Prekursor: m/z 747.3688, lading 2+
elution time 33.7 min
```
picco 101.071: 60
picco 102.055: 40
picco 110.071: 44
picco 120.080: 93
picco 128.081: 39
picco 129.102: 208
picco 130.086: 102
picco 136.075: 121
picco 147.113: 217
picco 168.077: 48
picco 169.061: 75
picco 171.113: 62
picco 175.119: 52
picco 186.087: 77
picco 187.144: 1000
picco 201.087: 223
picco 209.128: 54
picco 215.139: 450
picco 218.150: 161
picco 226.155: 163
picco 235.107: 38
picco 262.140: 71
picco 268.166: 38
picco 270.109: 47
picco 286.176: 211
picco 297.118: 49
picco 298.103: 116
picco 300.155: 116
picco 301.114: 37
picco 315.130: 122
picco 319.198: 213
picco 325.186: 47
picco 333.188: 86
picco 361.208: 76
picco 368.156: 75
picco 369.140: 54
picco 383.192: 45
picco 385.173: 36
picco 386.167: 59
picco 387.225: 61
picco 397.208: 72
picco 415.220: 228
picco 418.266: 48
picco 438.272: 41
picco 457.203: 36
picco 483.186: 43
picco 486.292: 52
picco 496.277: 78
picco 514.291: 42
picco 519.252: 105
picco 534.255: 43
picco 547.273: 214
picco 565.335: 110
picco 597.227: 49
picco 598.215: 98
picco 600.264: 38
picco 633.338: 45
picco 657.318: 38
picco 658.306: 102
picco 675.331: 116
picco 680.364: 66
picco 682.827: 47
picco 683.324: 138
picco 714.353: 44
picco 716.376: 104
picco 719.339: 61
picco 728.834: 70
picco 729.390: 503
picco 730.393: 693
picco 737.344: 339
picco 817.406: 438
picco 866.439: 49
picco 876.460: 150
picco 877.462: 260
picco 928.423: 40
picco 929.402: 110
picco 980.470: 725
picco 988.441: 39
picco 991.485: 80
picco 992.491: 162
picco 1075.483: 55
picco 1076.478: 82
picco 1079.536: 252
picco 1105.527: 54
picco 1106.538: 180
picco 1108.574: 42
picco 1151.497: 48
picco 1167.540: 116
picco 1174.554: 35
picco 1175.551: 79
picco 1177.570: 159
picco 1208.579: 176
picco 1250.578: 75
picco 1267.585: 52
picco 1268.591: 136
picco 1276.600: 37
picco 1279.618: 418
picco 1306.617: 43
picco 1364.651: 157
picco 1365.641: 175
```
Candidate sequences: {"KPTGEN(+0.98)WDFVTAK": "moderate, 70%"}
What each peak is:
- imm(E), 102.055
- imm(F), 120.080
- y1-H2O, 129.102
- y1-NH3, 130.086
- y1, 147.113
- b2-NH3, 209.128
- y2, 218.150
- b2, 226.155
- y3, 319.198
- y4, 418.266
- y5, 565.335
- y6, 680.364
- y12^2, 683.324
- y7, 866.439
- b8, 929.402
- b9, 1076.478
- y10, 1167.540
- b10, 1175.551
- y11-H2O, 1250.578
- y11, 1268.591
- b11, 1276.600
- y12, 1365.641

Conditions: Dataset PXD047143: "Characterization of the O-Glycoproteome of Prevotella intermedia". Sampled organism(s): Prevotella intermedia ATCC 25611 = DSM 20706. The sample: strain: ATCC 25611. Enzymatic digestion was performed using trypsin. Spectrometer: Orbitrap Fusion Lumos.